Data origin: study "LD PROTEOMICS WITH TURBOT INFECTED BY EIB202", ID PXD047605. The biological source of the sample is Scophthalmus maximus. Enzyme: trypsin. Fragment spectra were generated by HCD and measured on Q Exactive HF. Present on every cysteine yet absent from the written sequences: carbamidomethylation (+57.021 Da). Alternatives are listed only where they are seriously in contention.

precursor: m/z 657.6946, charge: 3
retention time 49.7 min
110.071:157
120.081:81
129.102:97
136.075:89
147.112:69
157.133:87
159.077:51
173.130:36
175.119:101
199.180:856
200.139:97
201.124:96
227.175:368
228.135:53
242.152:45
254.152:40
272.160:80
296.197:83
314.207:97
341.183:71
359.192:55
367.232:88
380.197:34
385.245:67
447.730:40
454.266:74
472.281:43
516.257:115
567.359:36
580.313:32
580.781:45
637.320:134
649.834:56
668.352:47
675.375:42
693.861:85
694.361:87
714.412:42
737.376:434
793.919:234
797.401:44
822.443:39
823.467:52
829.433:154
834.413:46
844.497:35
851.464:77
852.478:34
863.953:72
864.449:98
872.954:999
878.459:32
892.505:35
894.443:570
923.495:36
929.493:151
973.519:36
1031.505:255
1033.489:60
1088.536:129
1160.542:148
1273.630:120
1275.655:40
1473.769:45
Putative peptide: LLSAISILEHPENLHER, 99%
Modifications: none | Precursor error: +1.7 ppm | Share of listed intensity explained: 81% | Bond coverage: 13 of 16 | Residues whose order the peaks leave open: N13-E16
Interpreted peaks:
| m/z | ion |
|---|---|
| 175.119 | y1+ |
| 668.352 | y5+ |
| 797.401 | y6+ |
| 894.443 | y7+ |
| 447.730 | y7++ |
| 1031.505 | y8+ |
| 516.257 | y8++ |
| 1160.542 | y9+ |
| 580.781 | y9++ |
| 1273.630 | y10+ |
| 637.320 | y10++ |
| 693.861 | y11++ |
| 1473.769 | y12+ |
| 737.376 | y12++ |
| 793.919 | y13++ |
| 829.433 | y14++ |
| 872.954 | y15++ |
| 929.493 | y16++ |
| 227.175 | b2+ |
| 314.207 | b3+ |
| 385.245 | b4+ |
| 863.953 | y15-H2O++ |
| 864.449 | y15-NH3++ |
| 296.197 | b3-H2O+ |
| 367.232 | b4-H2O+ |
| 567.359 | b6-H2O+ |
| 199.180 | a2+ |
| 159.077 | int(SA) |
| 173.130 | int(LS-CO) |
| 200.139 | int(NL-CO) |
| 201.124 | int(LS) |
| 228.135 | int(NL) |
| 254.152 | int(LSA-H2O) |
| 272.160 | int(LSA) |
| 359.192 | int(SAIS) |
| 380.197 | int(LEH) |
| 110.071 | imm. H |
| 694.361 | y11++ M+1 |